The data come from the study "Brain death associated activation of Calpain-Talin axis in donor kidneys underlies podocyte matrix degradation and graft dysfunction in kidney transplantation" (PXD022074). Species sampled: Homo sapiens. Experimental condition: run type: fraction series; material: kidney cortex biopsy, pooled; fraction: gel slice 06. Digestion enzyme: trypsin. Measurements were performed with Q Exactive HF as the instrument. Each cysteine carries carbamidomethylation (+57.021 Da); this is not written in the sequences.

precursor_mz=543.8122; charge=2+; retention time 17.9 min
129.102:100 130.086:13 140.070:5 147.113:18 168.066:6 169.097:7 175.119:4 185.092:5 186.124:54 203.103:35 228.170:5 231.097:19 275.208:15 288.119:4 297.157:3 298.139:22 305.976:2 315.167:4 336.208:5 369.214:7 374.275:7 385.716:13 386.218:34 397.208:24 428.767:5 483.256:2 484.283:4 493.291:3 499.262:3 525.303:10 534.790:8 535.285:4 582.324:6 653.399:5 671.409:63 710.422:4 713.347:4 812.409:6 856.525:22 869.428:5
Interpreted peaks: y(1) +K at 147.113, y(2) +K at 275.208, y(3) +V at 374.275, y(6) +PAE at 671.409, y(6)^2 at 336.208, y(8) +GK at 856.525, y(8)^2 at 428.767, y(9)^2 +E at 493.291, b(2) +TE at 231.097, b(3) +G at 288.119, b(7) at 713.347, b(8) +V at 812.409, y(1)-H2O at 129.102, y(1)-NH3 at 130.086, y(6)-H2O at 653.399, y(9)-H2O^2 at 484.283, a(2) at 203.103, internal-PA at 169.097, internal-GK at 186.124, internal-VK at 228.170, internal-EGK-H2O at 297.157, internal-PAE at 298.139, internal-EGK at 315.167, internal-PAEV at 397.208, internal-PAEVK at 525.303
Peptide call: TEGKPAEVKK
Conf.: very high, 99%
Molecular formula: C47H83N13O16
Monoisotopic mass: 1085.6081 Da
Error: +1.6 ppm
Bonds covered: 7 of 9
Protein match: Microtubule-associated protein 4 (MAP4, P27816)
Precursor neutral mass: 1085.610 Da
Order taken from the database: P5-E7